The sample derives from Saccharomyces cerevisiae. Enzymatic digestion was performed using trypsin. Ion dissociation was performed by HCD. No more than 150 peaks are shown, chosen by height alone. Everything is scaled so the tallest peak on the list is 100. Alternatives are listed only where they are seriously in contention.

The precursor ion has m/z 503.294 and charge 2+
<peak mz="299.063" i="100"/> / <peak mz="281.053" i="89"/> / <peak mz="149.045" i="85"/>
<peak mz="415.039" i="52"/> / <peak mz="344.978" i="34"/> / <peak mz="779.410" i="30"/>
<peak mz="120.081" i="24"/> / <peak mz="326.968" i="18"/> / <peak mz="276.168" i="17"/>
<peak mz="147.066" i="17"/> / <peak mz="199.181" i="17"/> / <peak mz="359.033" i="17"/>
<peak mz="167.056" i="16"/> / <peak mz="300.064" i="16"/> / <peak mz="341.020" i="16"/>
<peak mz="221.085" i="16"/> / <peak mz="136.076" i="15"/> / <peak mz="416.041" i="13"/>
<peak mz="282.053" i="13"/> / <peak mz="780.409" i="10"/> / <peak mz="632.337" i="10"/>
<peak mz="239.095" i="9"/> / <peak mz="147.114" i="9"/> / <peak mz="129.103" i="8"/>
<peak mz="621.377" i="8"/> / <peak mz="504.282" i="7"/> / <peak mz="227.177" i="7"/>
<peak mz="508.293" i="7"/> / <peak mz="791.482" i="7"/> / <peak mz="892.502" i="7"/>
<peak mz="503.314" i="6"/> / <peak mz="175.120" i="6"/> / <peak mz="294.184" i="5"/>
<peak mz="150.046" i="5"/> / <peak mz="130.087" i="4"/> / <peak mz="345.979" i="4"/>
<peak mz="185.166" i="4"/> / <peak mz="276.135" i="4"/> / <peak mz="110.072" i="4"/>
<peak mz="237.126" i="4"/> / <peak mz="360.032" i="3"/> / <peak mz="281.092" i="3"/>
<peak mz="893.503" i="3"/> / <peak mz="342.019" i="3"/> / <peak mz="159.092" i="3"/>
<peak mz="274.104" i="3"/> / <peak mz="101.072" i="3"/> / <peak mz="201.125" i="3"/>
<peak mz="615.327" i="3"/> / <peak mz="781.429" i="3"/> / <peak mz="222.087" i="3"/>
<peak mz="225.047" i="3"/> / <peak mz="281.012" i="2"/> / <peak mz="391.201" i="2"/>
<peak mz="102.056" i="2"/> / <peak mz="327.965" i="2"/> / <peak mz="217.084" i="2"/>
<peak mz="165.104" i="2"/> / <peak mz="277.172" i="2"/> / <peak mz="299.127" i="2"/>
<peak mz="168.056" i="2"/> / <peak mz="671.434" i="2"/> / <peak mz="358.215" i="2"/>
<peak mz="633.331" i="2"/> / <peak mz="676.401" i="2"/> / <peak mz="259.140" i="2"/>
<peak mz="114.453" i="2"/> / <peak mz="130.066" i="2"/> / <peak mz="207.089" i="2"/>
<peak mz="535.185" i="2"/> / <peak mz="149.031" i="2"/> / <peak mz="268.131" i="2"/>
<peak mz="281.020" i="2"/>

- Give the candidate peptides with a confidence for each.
  ILFQLDTR
Probability correct: 99%

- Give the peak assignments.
  175.120 y1 +R, 276.168 y2 +T, 391.201 y3 +D, 632.337 y5 +QL, 779.410 y6 +F, 892.502 y7 +L, 227.177 b2 +IL, 259.140 y2-NH3, 199.181 a2, 101.072 Imm-Q, 120.081 Imm-F, 277.172 y2 isotope, 780.409 y6 isotope, 893.503 y7 isotope
Looks chimeric with: TDGLLGLYR, charge 2, m/z 504.28; its peaks: 217.084 b2, 274.104 b3, 508.293 y4, 621.377 y5, 791.482 y7